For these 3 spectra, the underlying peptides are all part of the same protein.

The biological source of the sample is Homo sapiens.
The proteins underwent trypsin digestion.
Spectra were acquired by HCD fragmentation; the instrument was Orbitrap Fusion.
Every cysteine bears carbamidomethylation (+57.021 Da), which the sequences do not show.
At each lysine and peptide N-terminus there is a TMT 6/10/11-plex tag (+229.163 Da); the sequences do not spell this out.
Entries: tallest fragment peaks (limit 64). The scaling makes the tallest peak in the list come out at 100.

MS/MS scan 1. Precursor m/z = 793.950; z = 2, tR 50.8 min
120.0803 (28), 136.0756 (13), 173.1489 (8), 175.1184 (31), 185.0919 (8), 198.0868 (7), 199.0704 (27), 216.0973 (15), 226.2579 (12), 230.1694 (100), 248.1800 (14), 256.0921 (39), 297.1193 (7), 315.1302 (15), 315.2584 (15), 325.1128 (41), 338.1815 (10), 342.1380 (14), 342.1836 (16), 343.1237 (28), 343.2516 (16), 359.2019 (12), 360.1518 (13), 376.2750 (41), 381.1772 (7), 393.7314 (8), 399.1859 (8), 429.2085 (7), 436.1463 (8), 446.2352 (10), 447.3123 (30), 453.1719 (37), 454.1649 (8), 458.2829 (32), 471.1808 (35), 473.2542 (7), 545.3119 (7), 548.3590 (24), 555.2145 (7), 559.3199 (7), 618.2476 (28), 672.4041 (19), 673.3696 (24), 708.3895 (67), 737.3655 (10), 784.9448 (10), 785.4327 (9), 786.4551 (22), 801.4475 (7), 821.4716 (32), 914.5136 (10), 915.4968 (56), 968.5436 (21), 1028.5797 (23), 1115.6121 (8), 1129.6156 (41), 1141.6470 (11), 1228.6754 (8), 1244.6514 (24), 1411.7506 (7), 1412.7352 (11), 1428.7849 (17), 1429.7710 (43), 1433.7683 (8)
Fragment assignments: y1 +R 175.12, y3 +PS 359.20, y4 +S 446.24, y5 +L 559.32, y6 +I 672.40, y7 +E 801.45, y8 +L 914.51, y10 +SQ 1129.62, y11 +D 1244.65, b1 +L 343.25, b2 +D 458.28, b3 +S 545.31, b4 +Q 673.37, b5 +L 786.46, b6 +E 915.50, b7 +I 1028.58, b8 +L 1141.65, b9 +S 1228.68, y4-17 429.21, a1 315.26, prec-18(2+) 784.94, prec-17(2+) 785.43, cleaved tag 230.17
Peptide: LDSQLEILSPSR - 99%

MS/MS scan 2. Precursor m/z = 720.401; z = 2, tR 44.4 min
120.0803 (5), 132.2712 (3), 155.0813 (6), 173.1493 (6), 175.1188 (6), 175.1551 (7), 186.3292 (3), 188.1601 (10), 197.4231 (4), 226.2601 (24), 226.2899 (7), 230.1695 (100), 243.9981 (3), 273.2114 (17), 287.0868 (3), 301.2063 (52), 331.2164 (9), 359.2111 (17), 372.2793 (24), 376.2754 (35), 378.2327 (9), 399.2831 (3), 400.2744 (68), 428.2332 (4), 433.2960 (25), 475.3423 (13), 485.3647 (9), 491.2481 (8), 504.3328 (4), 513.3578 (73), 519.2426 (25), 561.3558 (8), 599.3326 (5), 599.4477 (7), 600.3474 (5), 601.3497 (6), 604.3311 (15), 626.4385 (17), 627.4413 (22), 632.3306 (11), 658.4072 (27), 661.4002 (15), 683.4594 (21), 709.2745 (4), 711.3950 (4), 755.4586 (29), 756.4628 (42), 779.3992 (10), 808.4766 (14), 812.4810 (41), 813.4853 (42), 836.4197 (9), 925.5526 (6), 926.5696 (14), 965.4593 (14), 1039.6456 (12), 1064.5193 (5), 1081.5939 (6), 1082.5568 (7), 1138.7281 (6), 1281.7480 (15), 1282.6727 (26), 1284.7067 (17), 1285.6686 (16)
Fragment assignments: y1 +K 376.28, y2 +V 475.34, y4 +GE 661.40, y5 +F 808.48, y7 +CI 1081.59, b1 +E 359.21, b2 +C 519.24, b3 +I 632.33, b4 +F 779.40, b5 +G 836.42, b6 +E 965.46, b7 +V 1064.52, a1 331.22, a2 491.25, a3 604.33, prec-18(2+) 711.40, F immonium 120.08, cleaved tag 230.17
Peptide: ECIFGEVK - 99%

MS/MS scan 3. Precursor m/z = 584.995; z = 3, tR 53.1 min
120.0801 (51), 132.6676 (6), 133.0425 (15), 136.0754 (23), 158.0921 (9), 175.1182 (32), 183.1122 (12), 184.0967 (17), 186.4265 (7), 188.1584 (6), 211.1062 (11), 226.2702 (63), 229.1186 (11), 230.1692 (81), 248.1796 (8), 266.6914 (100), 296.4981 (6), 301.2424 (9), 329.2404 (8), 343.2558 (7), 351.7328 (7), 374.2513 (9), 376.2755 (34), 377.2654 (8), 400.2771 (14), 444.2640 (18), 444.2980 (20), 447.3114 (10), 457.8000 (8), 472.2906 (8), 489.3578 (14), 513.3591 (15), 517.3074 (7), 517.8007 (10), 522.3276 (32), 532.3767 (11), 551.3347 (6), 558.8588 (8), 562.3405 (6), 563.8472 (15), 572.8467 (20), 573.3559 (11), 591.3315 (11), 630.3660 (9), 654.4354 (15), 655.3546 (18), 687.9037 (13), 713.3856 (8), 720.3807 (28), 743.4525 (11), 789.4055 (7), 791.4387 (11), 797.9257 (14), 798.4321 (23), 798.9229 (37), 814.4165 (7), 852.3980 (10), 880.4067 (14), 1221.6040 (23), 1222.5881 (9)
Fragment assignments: y1 +R 175.12, y2 +K 532.38, y2(2+) 266.69, y6(2+) 517.31, y8(2+) +FE 655.35, b1 +V 329.24, b2 +D 444.26, b3 +F 591.33, b4 +E 720.38, b5 +C 880.41, b8 +ILD 1221.60, y1-17 158.09, y3-17 630.37, y4-17 743.45, a1 301.24, F immonium 120.08, C(cam) immonium 133.04, cleaved tag 230.17
Peptide: VDFECILDKR - 99%

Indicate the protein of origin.
FAST kinase domain-containing protein 1, mitochondrial (FASTKD1, Q53R41).

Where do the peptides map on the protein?
LDSQLEILSPSR (643-654), VDFECILDKR (729-738), ECIFGEVK (837-844).

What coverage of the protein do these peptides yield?
Coverage 4% (30/847 residues).